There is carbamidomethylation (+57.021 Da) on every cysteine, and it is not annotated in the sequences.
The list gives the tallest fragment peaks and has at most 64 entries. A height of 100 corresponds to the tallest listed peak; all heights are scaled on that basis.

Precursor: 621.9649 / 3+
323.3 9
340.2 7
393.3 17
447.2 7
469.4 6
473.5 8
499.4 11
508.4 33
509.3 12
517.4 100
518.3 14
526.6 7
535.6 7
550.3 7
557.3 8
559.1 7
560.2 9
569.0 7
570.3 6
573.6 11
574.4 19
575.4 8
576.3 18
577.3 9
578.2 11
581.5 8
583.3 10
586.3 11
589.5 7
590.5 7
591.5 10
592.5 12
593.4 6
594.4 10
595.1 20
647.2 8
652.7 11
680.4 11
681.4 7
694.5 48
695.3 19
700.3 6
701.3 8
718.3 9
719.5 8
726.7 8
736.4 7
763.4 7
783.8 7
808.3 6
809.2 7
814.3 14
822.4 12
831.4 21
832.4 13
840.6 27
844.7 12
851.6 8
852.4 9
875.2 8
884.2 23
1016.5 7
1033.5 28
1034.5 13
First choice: PSNNM[Oxidation]SAIPNKWDAFR
Estimated probability: 99%
Chemical formula: C81H122N24O25S
Bond coverage: 10 of 15
Fragment annotation: 393.3 -> y3; 508.4 -> y4; 509.3 -> y4 iso1; 517.4 -> y8^2; 560.2 -> b5; 586.3 -> b11^2; 647.2 -> b6; 652.7 -> y11^2; 694.5 -> y5; 695.3 -> y5 iso1; 700.3 -> b7-H2O; 718.3 -> b7; 736.4 -> b13^2; 822.4 -> y6; 831.4 -> b8; 832.4 -> b8 iso1; 840.6 -> y14^2; 884.2 -> y15^2; 1033.5 -> y8; 1034.5 -> y8 iso1

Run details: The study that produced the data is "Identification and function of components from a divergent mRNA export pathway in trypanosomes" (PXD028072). Material from Trypanosoma cruzi Dm28c was analysed. Experimental condition: strain: Dm28c; treatment: pull-down bait TcSub2. The protease used was trypsin. Data acquired on LTQ Orbitrap XL ETD. Expect fragment mass errors of up to 0.5 m/z.